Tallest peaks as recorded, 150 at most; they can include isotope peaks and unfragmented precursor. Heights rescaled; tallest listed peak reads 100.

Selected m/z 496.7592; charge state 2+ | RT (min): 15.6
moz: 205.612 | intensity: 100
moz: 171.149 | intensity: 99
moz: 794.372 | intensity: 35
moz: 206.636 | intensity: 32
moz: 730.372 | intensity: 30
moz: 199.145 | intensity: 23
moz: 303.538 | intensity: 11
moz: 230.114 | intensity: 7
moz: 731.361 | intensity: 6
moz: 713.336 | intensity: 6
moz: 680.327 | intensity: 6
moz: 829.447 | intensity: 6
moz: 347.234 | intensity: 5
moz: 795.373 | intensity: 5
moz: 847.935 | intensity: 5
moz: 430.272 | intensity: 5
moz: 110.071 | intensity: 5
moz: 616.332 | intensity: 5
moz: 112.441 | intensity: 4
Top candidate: VVNGEM[+15.9949]SLK [90%]
Formula: C41H73N11O15S
Theoretical neutral mass: 991.5008 Da
Precursor mass error: +3.0 ppm
Matched intensity: 54%
Cleavages seen: 3 of 8
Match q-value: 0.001
Protein match: Large ribosomal subunit protein uL30 (rpl30, Q9HH78)
Taxon: Pyrococcus furiosus
Observed mass: 991.504 Da
Stretches of unproven order: G4-M6, S7-K9
Peak identities:
m/z 347.234: y3
m/z 680.327: y6
m/z 794.372: y7
m/z 199.145: b2
m/z 616.332: y6-CH4SO
m/z 730.372: y7-CH4SO
m/z 829.447: y8-CH4SO
m/z 171.149: a2
m/z 795.373: y7 13C

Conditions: Sample species: Pyrococcus furiosus. Digest: trypsin. Instrument for these spectra: Q Exactive HF.